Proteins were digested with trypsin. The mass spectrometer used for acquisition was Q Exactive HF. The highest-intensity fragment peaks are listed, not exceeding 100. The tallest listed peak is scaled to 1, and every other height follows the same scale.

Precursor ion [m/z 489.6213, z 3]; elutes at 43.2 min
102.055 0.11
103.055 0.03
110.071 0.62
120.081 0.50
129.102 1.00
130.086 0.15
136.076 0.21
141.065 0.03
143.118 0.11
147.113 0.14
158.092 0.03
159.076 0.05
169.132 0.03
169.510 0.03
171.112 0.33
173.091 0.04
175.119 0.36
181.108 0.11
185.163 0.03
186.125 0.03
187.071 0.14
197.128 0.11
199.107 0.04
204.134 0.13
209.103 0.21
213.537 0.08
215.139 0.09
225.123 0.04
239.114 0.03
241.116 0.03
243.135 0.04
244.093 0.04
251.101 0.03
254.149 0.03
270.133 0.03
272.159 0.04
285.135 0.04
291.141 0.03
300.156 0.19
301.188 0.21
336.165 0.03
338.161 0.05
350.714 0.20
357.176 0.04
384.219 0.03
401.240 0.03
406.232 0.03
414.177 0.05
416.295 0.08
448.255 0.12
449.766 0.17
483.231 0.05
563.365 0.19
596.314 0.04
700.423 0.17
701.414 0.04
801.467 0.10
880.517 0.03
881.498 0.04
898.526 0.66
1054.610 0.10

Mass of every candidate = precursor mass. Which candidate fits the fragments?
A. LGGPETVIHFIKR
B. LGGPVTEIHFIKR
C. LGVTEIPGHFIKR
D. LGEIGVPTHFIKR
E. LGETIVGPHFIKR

D - LGEIGVPTHFIKR. Counting the matched b and y ions gives 6 for A, 6 for B, 6 for C, 12 for D and 7 for E.

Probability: 99%
Annotated peaks: 175.119 y1 | 416.295 y3 | 563.365 y4 | 700.423 y5 | 350.714 y5++ | 801.467 y6 | 401.240 y6++ | 898.526 y7 | 449.766 y7++ | 1054.610 y9 | 171.112 b2 | 300.156 b3 | 158.092 y1-NH3 | 880.517 y7-H2O | 881.498 y7-NH3 | 143.118 a2 | 272.159 a3 | 159.076 internal-GE-CO | 169.132 internal-VP-CO | 187.071 internal-GE | 197.128 internal-VP | 199.107 internal-PT | 215.139 internal-EI-CO | 225.123 internal-EI-H2O | 239.114 internal-TH | 243.135 internal-EI | 254.149 internal-GVP | 285.135 internal-HF | 336.165 internal-PTH | 357.176 internal-GEIG | 483.231 internal-PTHF | 596.314 internal-PTHFI | 102.055 Imm-E | 110.071 Imm-H | 120.081 Imm-F